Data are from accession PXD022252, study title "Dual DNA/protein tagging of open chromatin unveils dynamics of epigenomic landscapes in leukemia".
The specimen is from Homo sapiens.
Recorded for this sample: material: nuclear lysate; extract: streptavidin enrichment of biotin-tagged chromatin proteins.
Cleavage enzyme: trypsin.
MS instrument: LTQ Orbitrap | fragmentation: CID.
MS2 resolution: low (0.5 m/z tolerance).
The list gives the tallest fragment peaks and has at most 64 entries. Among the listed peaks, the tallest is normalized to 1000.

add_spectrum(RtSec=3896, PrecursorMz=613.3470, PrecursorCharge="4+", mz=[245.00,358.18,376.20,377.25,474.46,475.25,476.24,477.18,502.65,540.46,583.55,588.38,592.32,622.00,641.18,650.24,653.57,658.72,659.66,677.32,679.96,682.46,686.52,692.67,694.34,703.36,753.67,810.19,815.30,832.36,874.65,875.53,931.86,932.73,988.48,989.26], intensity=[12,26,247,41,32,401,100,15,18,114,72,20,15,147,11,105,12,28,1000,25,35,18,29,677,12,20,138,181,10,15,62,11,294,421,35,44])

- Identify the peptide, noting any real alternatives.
  [+229.1629]-QK[+229.1629]PSNTEDFIEDIVK[+229.1629]
Probability: 99%

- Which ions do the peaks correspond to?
  376.20: y_1, 475.25: y_2, 588.38: y_3, 703.36: y_4, 622.00: b_7²⁺, 679.96: b_8²⁺, 753.67: b_9²⁺, 810.19: b_10²⁺, 874.65: b_11²⁺, 931.86: b_12²⁺, 988.48: b_13²⁺, 377.25: y_1 isotope, 476.24: y_2 isotope

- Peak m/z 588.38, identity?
  For m/z 588.38, the assignment is y_3: the last 3 residues (IVK), charge 1+.

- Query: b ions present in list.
  b7, b8, b9, b10, b11, b12 and b13.

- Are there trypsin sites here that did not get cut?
  The peptide contains none.